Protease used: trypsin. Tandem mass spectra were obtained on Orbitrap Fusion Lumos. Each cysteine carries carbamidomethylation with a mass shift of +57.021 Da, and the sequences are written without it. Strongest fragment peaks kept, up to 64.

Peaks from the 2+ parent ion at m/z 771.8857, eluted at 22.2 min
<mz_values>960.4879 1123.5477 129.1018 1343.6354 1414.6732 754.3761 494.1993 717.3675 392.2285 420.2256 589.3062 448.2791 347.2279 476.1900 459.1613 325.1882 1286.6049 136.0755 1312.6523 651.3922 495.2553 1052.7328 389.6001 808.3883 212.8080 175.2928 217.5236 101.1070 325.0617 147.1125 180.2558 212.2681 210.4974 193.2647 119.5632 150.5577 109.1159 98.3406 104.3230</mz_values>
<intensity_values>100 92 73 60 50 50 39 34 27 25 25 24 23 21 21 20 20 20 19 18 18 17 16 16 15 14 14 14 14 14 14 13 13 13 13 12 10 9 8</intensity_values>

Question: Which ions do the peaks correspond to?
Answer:
| m/z | ion |
|---|---|
| 589.31 | y6 |
| 717.37 | y7 |
| 960.49 | y10 |
| 1123.55 | y11 |
| 1286.60 | y12 |
| 1343.64 | y13 |
| 1414.67 | y14 |
| 420.23 | b4 |
| 101.11 | a1 |
| 392.23 | a4 |
| 136.08 | immonium Y |

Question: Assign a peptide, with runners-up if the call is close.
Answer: KAGYYGSVQAGANTR
ID confidence: almost certain, 99%
Next best: none close

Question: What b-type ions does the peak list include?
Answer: b4.

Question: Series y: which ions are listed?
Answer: y6, y7, y10, y11, y12, y13 and y14.

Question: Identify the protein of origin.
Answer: TonB-dependent receptor (CTM62_04825, A0A2D3L693), residues 254 to 268; the same sequence is also encoded elsewhere (other genes: 10).

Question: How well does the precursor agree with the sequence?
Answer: Calc. m/z 771.8866, error -1.2 ppm.